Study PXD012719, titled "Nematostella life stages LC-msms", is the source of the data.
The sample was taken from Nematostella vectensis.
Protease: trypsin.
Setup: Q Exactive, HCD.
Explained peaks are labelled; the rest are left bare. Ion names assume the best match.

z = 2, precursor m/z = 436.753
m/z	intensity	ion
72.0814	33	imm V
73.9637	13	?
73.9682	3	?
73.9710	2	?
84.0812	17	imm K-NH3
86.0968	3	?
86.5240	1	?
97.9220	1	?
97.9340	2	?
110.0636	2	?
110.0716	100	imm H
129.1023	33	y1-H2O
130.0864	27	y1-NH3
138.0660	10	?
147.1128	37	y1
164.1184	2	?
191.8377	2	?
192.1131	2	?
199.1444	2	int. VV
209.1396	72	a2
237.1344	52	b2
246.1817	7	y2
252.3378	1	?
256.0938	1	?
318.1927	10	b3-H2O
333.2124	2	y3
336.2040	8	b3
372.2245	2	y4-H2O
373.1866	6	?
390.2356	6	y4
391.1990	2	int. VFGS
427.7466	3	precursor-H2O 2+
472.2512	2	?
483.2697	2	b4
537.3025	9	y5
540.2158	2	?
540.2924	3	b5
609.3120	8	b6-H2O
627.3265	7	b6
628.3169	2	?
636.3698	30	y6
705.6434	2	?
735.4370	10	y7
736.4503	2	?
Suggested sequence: HVVFGSVK, probability 0.99
Modified residues: none
Formula: C41H65N11O10
Bond coverage: 7 of 7
Protein match: Peptidyl-prolyl cis-trans isomerase (NEMVEDRAFT_v1g237586, A7SXN2)
Taxon: Nematostella vectensis
Measured neutral mass: 871.491 Da